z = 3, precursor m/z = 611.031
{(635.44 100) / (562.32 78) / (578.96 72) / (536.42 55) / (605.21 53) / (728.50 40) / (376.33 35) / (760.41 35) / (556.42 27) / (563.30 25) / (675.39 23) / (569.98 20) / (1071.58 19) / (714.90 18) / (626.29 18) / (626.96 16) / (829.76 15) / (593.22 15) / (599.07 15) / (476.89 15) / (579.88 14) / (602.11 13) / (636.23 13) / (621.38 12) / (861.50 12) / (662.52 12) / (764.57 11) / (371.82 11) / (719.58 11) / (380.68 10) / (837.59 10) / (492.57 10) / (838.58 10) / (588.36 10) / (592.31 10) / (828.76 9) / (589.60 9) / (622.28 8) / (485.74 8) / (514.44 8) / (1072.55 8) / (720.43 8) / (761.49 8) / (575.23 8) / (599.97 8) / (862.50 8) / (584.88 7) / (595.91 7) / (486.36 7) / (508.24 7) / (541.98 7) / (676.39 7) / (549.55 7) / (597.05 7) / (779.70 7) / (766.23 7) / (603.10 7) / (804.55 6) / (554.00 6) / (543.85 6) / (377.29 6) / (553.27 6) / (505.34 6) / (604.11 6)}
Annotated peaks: 376.33 y1 +K[TMT6plex]; 562.32 y2 +W; 675.39 y3 +L; 804.55 y4 +E; 861.50 y5 +G; 1071.58 y7 +PL; 536.42 y7++; 714.90 y8++ +K[TMT6plex]; 779.70 y9++ +E; 760.41 b5; 380.68 b5++; 485.74 b7++ +PL; 514.44 b8++ +G; 578.96 b9++ +E; 635.44 b10++ +L; 728.50 b11++ +W; 505.34 b8-H2O++; 569.98 b9-H2O++; 626.29 b10-H2O++; 719.58 b11-H2O++; 605.21 prec-H2O+++; 377.29 y1 isotope; 563.30 y2 isotope; 676.39 y3 isotope; 761.49 b5 isotope; 862.50 y5 isotope; 1072.55 y7 isotope
Proposed peptides:
* TATEK[TMT6plex]PLGELWK[TMT6plex], confident, 99%
Modified residues: a TMT 6/10/11-plex tag on K5 and a TMT 6/10/11-plex tag on K12; Monoisotopic mass: 1830.0657 Da; Bonds covered: 8 of 11; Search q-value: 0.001; From protein: Thymidylate kinase (DTYMK, P23919); Protein positions: 201-212; Precursor neutral mass: 1830.071 Da; Order not shown by the fragments: T1-T3, P6-L7

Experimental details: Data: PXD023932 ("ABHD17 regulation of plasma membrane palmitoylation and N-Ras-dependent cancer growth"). Biological source: Homo sapiens. The sample: strain: OCI-AML3; material: cells. Digestion protease: trypsin. Precursor fragmentation: CID. MS2 resolution: low (0.5 m/z tolerance).